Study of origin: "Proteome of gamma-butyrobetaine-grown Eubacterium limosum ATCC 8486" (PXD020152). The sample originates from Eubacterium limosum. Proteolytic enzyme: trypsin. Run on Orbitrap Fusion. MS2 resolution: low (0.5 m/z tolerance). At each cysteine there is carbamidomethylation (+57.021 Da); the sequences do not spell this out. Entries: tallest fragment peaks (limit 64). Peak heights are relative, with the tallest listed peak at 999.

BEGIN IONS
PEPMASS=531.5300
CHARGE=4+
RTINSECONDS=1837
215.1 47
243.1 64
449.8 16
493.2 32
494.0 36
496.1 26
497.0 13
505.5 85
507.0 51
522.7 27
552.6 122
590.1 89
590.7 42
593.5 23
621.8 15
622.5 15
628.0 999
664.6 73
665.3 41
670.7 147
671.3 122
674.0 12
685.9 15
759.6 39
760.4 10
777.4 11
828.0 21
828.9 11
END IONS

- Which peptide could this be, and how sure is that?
  LEIIHFNAAEAHLGPYAEK
Certainty: almost certain

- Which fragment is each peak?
    593.5 y(11)++
  828.0 y(15)++
  552.6 y(15)+++
  590.1 y(16)+++
  628.0 y(17)+++
  670.7 y(18)+++
  243.1 b(2)+
  505.5 b(9)++
  215.1 a(2)+

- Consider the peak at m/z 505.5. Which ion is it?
  For m/z 505.5, the assignment is b(9)++: the first 9 residues (LEIIHFNAA), charge 2+.

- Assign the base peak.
  For m/z 628.0, the assignment is y(17)+++: the last 17 residues (IIHFNAAEAHLGPYAEK), charge 3+.

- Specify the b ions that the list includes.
  b2 and b9.

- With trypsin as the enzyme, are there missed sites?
  Missed sites: 0.